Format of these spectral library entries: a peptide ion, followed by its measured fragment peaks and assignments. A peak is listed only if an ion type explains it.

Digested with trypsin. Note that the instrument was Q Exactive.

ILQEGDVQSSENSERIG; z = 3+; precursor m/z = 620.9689
• 171.113|19 (y2-H2O)
• 199.180|78 (a2)
• 227.176|20 (b2)
• 302.099|15 (internal-EGD)
• 345.224|36 (y3)
• 355.234|20 (b3)
• 430.157|27 (internal-QEGD)
• 474.269|24 (y4)
• 561.299|58 (y5)
• 656.324|41 (b6)
• 658.313|30 (y6-NH3)
• 675.341|100 (y6)
• 786.371|16 (y7-H2O)
• 804.386|43 (y7)
• 891.415|31 (y8)
• 978.444|60 (y9)
Match confidence: 99%

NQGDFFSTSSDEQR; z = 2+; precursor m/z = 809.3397
• 120.081|40 (immonium F)
• 175.119|18 (y1)
• 226.082|55 (b2-NH3)
• 243.109|71 (b2)
• 303.178|33 (y2)
• 432.219|39 (y3)
• 634.284|27 (y5)
• 721.318|30 (y6)
• 822.356|30 (y7)
• 909.391|100 (y8)
• 1056.462|44 (y9)
• 1203.529|33 (y10)
• 1318.553|27 (y11)
• 1375.579|57 (y12)
Match confidence: 99%